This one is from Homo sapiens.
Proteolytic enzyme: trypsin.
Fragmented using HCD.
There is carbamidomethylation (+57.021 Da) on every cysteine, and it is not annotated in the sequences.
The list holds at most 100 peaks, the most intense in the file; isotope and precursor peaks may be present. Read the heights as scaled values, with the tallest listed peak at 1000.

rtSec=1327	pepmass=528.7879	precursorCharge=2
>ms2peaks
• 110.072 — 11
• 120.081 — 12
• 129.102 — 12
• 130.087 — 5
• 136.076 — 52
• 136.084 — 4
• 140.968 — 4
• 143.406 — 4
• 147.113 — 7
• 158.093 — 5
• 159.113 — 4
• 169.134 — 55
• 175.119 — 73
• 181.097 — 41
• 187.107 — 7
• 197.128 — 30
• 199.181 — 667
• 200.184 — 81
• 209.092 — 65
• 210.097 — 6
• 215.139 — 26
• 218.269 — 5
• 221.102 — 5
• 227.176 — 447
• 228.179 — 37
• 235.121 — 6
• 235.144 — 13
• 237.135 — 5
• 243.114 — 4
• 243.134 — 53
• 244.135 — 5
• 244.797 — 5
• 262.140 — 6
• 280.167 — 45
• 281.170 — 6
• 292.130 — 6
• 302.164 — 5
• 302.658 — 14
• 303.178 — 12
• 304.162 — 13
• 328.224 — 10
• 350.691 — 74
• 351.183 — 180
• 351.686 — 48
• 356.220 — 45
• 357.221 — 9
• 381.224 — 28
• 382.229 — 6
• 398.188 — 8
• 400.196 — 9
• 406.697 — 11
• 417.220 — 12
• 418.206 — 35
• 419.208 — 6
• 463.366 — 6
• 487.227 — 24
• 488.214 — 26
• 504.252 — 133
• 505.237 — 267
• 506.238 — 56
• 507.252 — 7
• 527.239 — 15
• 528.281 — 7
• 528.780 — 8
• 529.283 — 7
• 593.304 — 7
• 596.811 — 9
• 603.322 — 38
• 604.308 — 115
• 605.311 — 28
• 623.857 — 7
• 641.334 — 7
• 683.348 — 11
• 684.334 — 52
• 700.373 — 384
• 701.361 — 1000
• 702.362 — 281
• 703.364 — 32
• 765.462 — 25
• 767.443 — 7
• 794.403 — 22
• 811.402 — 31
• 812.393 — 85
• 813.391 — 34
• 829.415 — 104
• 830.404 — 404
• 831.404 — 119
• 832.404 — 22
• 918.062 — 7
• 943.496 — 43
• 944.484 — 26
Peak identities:
| m/z | ion |
|---|---|
| 175.119 | y1 |
| 304.162 | y2 |
| 418.206 | y3 |
| 505.237 | y4 |
| 604.308 | y5 |
| 302.658 | y5 2+ |
| 701.361 | y6 |
| 351.183 | y6 2+ |
| 830.404 | y7 |
| 943.496 | y8 |
| 227.176 | b2 |
| 356.220 | b3 |
| 158.093 | y1-NH3 |
| 400.196 | y3-H2O |
| 487.227 | y4-H2O |
| 488.214 | y4-NH3 |
| 683.348 | y6-H2O |
| 684.334 | y6-NH3 |
| 812.393 | y7-H2O |
| 406.697 | y7-H2O 2+ |
| 199.181 | a2 |
| 328.224 | a3 |
| 159.113 | VS-CO internal |
| 169.134 | PV-CO internal |
| 187.107 | VS internal |
| 197.128 | PV internal |
| 215.139 | LE-CO internal |
| 243.134 | LE internal |
| 200.184 | a2 M+1 |
| 228.179 | b2 M+1 |
| 244.135 | LE internal M+1 |
| 351.686 | y6 2+ M+1 |
| 357.221 | b3 M+1 |
| 419.208 | y3 M+1 |
| 506.238 | y4 M+1 |
| 605.311 | y5 M+1 |
| 702.362 | y6 M+1 |
| 703.364 | y6 M+2 |
| 813.391 | y7-H2O M+1 |
| 831.404 | y7 M+1 |
| 832.404 | y7 M+2 |
Best hit: LLEPVSNQ[Deamidated]R
Conf.: 80%
Could also be: LLEPVSN[Deamidated]QR 20%
The site of the modification is ambiguous.
Protein's organism: Homo sapiens
Precursor neutral mass: 1055.561 Da